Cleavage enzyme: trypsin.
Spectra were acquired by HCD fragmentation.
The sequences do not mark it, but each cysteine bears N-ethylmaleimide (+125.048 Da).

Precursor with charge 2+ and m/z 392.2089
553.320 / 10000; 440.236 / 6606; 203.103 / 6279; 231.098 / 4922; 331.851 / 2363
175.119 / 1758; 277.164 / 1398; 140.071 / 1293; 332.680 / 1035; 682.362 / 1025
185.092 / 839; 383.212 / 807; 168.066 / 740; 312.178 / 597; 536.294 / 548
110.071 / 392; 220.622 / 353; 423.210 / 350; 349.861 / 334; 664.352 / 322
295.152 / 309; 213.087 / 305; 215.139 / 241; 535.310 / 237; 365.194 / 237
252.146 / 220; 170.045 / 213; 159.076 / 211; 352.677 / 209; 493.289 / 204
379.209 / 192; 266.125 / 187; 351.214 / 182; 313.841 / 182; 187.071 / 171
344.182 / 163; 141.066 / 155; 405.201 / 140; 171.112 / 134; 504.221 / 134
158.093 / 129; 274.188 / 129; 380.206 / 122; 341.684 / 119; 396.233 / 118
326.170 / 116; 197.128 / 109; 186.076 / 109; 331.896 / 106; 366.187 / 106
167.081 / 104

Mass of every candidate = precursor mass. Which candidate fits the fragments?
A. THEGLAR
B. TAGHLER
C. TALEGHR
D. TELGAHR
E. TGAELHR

The answer is D.

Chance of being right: 99%
Labelled peaks:
| m/z | ion |
|---|---|
| 110.071 | Imm-H |
| 158.093 | y1-NH3 |
| 171.112 | internal LG |
| 175.119 | y1 |
| 203.103 | a2 |
| 213.087 | b2-H2O |
| 220.622 | y4^2+ |
| 231.098 | b2 |
| 266.125 | internal GAH |
| 277.164 | y5^2+ |
| 295.152 | y2-NH3 |
| 312.178 | y2 |
| 326.170 | b3-H2O |
| 332.680 | y6-H2O^2+ |
| 341.684 | y6^2+ |
| 344.182 | b3 |
| 366.187 | y3-NH3 |
| 379.209 | internal LGAH |
| 383.212 | y3 |
| 423.210 | y4-NH3 |
| 440.236 | y4 |
| 536.294 | y5-NH3 |
| 553.320 | y5 |
| 664.352 | y6-H2O |
| 682.362 | y6 |